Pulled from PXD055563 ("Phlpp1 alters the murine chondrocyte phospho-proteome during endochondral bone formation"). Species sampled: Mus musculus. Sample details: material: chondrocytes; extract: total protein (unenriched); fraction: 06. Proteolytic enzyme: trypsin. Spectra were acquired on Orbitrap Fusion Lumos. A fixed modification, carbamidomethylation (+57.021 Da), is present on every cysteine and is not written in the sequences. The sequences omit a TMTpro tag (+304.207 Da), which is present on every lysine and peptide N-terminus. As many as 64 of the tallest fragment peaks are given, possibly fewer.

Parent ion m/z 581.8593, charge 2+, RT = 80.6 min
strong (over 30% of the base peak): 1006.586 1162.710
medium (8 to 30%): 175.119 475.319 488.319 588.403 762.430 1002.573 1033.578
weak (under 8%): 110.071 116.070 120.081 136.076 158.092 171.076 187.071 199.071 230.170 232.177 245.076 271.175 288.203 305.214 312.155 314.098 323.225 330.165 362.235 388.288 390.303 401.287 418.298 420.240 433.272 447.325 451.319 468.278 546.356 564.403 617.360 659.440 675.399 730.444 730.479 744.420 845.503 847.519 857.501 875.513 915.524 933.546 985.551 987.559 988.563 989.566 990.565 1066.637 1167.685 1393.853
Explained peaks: 158.092 y1-NH3+, 175.119 y1+, 271.175 y2-NH3+, 288.203 y2+, 305.214 intact tag, 401.287 y3+, 433.272 b1+, 488.319 y4+, 546.356 b2+, 617.360 y5+, 675.399 b3+, 730.444 y6+, 744.420 b4-H2O+, 762.430 b4+, 847.519 a5+, 857.501 b5-H2O+, 875.513 b5+, 1162.710 precursor+
Best match: QLESLIR [0.99]
Chemical formula: C45[13C]7H92N12[15N]2O15; Theoretical neutral mass: 1161.7042 Da; Precursor mass error: -0.1 ppm; Bond coverage: 6 of 6; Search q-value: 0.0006; Observed mass: 1161.704 Da; Order taken from the database: none